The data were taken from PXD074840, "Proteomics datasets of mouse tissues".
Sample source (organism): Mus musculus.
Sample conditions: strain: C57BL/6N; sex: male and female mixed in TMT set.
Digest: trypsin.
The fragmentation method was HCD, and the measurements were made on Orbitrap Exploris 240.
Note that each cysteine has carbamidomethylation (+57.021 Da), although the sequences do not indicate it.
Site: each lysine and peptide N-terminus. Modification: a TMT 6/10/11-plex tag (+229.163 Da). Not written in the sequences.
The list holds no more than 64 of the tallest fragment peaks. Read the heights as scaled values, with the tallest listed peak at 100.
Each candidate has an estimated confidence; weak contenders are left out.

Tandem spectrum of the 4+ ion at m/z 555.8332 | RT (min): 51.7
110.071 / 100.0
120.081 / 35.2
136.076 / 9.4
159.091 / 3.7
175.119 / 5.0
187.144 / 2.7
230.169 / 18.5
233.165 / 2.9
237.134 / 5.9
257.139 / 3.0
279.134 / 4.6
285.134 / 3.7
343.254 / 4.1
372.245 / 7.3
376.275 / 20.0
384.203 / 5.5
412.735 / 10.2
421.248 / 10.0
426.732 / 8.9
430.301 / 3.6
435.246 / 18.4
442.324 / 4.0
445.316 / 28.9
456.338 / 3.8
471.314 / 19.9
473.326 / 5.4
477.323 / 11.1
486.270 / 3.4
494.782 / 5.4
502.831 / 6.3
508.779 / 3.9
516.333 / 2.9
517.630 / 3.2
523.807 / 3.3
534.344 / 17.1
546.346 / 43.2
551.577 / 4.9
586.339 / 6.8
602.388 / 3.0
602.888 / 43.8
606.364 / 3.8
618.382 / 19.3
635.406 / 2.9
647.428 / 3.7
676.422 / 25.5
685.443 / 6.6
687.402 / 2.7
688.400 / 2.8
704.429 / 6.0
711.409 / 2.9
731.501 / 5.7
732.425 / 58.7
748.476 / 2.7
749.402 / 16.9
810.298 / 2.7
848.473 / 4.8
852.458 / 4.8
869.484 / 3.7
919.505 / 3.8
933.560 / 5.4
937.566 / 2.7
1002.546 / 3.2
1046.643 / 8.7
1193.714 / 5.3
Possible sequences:
  AAVFNHFISDGVKK - firm
Elemental formula: C95[13C]12H169N22[15N]3O25
Bonds covered: 10 of 13
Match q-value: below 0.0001
Residues whose order the peaks leave open: A1-A2, G11-K13
Fragment annotation: Imm-H (110.07), b5 (732.43), y7++ (602.89), y6++ (546.35), Imm-F (120.08), y4++ (445.32), y8++ (676.42), y1 (376.28), b3 (471.31), b4 (618.38), cleaved tag (230.17), b6++ (435.25), b6-NH3++ (426.73), b2 (372.25), y5++ (502.83), a5 (704.43), parent-NH3++++ (551.58), b6-NH3 (852.46), b7++ (508.78), internal HF (285.13), b6 (869.48), internal HF-CO (257.14)